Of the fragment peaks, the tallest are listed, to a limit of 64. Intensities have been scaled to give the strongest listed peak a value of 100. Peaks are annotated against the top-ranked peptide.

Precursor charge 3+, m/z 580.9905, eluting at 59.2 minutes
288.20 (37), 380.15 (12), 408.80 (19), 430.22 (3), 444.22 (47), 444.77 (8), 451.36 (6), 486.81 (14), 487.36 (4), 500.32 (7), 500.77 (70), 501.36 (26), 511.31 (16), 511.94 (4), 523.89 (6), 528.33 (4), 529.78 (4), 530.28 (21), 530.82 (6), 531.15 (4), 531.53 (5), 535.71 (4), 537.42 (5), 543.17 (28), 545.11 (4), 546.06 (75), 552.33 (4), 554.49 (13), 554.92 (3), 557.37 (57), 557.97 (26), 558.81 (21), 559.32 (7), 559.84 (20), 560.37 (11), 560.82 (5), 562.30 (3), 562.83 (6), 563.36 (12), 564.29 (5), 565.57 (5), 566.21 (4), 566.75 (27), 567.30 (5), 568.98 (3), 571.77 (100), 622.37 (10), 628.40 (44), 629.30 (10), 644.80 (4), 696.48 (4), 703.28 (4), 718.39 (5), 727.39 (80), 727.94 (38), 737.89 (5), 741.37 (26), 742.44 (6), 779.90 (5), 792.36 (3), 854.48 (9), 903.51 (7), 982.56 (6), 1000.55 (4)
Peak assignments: 288.20 y2 +IR; 628.40 y6; 854.48 y8 +LL; 560.37 y11^2 +HGA; 622.37 b3 +[TMTpro]-STE; 380.15 b4^2 +H; 408.80 b5^2 +G; 444.22 b6^2 +A; 1000.55 b7 +L; 500.77 b7^2; 557.37 b8^2 +L; 727.39 b12^2; 741.37 y7 or b4-H2O; 629.30 y6+i
Possible sequences: {"[TMTpro]-STEHGALLGPADIR": "99%"}
Chemical formula: C69[13C]7H126N20[15N]2O24 | Explained intensity: 42% | Backbone bonds with an ion: 7 of 13 | Organism: Streptomyces formicae | Observed mass: 1739.950 Da | Residues the ladder does not order: S1-E3, G9-D12, I13-R14

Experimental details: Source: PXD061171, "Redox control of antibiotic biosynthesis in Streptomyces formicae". Sample organism: Streptomyces formicae. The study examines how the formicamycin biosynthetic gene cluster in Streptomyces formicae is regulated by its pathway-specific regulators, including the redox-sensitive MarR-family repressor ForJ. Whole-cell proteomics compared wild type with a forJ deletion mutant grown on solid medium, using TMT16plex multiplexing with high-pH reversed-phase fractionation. Enzymatic digestion was performed using trypsin. Acquisition details: instrument Orbitrap Eclipse, fragmentation CID. Fragment m/z values are accurate only to about 0.5.